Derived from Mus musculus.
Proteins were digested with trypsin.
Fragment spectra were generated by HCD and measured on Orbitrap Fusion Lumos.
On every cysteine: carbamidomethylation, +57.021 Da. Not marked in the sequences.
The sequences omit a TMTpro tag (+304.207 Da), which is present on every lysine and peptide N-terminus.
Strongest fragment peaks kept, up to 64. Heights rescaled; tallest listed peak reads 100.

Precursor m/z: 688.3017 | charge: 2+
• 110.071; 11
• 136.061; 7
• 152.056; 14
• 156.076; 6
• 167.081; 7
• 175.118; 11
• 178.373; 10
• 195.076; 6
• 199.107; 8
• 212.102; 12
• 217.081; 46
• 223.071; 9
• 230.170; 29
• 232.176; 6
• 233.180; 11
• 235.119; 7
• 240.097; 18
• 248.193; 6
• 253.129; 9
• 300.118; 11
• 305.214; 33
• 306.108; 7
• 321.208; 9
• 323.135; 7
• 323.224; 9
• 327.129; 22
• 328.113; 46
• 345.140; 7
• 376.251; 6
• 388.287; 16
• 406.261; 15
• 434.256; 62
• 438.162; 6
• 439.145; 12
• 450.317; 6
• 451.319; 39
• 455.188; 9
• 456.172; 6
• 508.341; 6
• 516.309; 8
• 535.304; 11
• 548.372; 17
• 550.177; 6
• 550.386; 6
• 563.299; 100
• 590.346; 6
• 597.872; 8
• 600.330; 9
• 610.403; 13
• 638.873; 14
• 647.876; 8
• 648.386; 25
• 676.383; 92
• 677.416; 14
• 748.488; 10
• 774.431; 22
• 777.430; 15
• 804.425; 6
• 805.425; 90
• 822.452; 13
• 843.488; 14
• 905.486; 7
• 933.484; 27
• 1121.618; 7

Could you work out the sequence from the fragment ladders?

The precursor ion (m/z 688.3017, charge 2+) has a neutral mass of 1374.589 Da.

b ladder as read from the N-terminus, with a proton (1.007) as the base:
b1 434.256: +433.249 = E with the terminal +304.21
b2 563.299: +129.043 = E
b3 676.383: +113.084 = L/I
b4 805.425: +129.042 = E
b5 933.484: +128.059 = Q
Last b -> MH+ - H2O (whole peptide): 424.10 = a gap (residues unknown)

Putting the steps together: EELEQ<gap 424.10>. This is not a full sequence. I and L are not distinguished.

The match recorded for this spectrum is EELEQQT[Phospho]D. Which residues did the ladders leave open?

Gap 424.10 -> QT[Phospho]D (424.100)
Its calculated mass is 1374.588 Da, and the precursor gives 1374.589.

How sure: very high
What each peak is: 434.256 -> b1, 563.299 -> b2, 676.383 -> b3, 805.425 -> b4, 933.484 -> b5, 217.081 -> y2-H3PO4, 345.140 -> y3-H3PO4, 406.261 -> a1, 535.304 -> a2, 648.386 -> a3, 777.430 -> a4, 905.486 -> a5, 305.214 -> cleaved tag